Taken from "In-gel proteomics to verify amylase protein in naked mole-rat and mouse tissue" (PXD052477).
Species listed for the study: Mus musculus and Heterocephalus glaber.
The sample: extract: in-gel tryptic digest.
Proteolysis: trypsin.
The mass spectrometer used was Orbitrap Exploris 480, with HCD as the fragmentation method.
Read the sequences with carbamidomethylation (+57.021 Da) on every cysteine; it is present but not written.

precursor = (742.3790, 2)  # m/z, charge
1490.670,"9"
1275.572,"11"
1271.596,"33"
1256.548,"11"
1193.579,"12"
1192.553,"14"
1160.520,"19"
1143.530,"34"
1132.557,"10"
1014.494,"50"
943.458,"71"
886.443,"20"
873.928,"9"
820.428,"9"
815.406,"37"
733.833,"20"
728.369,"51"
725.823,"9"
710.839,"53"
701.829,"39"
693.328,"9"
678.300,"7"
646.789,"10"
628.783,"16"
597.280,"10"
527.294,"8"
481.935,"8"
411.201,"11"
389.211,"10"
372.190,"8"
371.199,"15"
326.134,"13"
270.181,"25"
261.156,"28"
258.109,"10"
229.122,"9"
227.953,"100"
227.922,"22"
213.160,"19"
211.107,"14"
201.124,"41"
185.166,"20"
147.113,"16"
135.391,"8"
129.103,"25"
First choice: VLGAEAGASPAQGEAR
How sure: 0.99
Theoretical neutral mass: 1482.7427 Da | Intensity explained: 38% | Cleavages seen: 8 of 15 | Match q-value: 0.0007
What each peak is: 185.166 -> a2, 213.160 -> b2, 258.109 -> GAE internal, 270.181 -> b3, 728.369 -> y7, 815.406 -> y8, 886.443 -> y9, 943.458 -> y10, 1014.494 -> y11, 1143.530 -> y12, 1271.596 -> y14